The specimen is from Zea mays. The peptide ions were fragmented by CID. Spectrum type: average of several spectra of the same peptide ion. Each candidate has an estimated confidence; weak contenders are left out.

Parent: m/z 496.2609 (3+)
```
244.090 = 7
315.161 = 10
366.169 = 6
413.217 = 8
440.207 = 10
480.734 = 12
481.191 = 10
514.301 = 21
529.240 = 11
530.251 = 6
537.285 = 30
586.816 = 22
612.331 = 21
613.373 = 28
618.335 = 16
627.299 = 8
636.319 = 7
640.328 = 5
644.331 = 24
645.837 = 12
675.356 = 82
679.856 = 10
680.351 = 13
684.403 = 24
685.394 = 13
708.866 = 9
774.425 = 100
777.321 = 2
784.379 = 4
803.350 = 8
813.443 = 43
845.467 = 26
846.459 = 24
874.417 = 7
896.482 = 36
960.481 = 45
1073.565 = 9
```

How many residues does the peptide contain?
14 residues long.

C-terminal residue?
R = arginine.

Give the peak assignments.
GAD internal (244.09); y_8 2+ (480.73); y_4 (514.30); y_9 2+ (537.29); y_10 2+ (586.82); y_11-CH4SO 2+ (612.33); y_5 (613.37); y_11 2+ (644.33); y_12 2+ (679.86); y_12 2+ isotope (680.35); y_6 (684.40); b_8 (803.35); y_7 (813.44); y_8-CH4SO (896.48); y_8 (960.48); y_9 (1073.57)

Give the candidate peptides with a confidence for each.
AGADVIM[+15.9949]EAVNKPR (99%)